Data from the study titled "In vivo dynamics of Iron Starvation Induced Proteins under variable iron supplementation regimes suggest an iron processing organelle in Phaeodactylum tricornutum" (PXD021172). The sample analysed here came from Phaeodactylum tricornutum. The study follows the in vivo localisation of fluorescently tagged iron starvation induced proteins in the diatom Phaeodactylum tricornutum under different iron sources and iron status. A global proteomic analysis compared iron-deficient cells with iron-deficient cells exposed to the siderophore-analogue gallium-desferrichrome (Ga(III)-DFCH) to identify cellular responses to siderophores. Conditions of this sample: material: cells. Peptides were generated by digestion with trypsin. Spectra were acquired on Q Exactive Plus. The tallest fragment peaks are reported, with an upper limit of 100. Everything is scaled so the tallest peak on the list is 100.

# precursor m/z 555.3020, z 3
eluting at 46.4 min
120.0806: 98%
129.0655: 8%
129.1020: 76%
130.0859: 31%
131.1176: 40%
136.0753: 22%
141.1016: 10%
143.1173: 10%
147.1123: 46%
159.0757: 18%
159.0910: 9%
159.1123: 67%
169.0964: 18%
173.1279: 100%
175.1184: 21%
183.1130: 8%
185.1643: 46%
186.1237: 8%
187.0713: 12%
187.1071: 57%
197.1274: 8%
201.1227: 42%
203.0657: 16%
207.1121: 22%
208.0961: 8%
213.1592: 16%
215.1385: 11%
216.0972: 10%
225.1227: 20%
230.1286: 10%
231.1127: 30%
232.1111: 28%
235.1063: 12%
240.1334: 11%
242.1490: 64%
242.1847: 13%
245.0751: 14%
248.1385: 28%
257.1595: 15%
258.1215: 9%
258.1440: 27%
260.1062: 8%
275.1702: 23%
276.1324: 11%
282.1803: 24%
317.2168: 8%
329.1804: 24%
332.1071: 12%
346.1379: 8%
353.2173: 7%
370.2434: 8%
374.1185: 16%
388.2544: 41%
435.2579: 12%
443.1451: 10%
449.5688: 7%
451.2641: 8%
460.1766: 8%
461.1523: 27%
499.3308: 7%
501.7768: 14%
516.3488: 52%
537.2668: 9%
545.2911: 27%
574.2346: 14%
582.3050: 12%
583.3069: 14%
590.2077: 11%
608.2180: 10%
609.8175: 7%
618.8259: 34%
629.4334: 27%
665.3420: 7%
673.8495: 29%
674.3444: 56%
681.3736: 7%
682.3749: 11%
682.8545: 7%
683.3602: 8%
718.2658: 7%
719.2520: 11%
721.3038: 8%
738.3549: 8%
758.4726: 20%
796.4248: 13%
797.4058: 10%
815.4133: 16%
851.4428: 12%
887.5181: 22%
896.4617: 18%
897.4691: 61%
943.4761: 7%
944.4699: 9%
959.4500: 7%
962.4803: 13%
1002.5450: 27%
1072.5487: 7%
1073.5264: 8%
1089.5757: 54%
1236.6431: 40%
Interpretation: VSLQFSDEEIKLQK
Est. probability: 0.99
Other contenders: none close
Modified residues: none
Calculated mass: 1662.8829 Da
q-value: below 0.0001
From protein: ABC transporter domain-containing protein (PHATRDRAFT_27838, B7G0T6)
Residues: 761-774
Annotated peaks:
m/z 120.08: immonium F
m/z 129.10: y1-18
m/z 130.09: y1-17
m/z 147.11: y1
m/z 159.11: a2
m/z 169.10: b2-18
m/z 173.13: internal SL-28
m/z 183.11: internal SL-18
m/z 187.11: b2
m/z 201.12: internal SL
m/z 203.07: internal SD
m/z 207.11: internal FS-28
m/z 235.11: internal FS
m/z 242.15: internal LQ
m/z 242.18: internal IK
m/z 245.08: internal DE
m/z 248.14: internal QF-28
m/z 257.16: y2-18
m/z 258.14: y2-17
m/z 275.17: y2
m/z 276.13: internal QF
m/z 282.18: b3-18
m/z 329.18: internal SLQ
m/z 332.11: internal SDE
m/z 370.24: y3-18
m/z 374.12: internal DEE
m/z 388.25: y3
m/z 435.26: y7-18^2
m/z 461.15: internal SDEE
m/z 501.78: y8^2
m/z 516.35: y4
m/z 545.29: y9^2
m/z 609.82: y10-18^2
m/z 618.83: y10^2
m/z 629.43: y5
m/z 673.85: y11-18^2
m/z 674.34: y11-17^2
m/z 682.85: y11^2
m/z 683.36: y11^2 iso1
m/z 758.47: y6
m/z 887.52: y7
m/z 1002.55: y8
m/z 1072.55: y9-17
m/z 1089.58: y9
m/z 1236.64: y10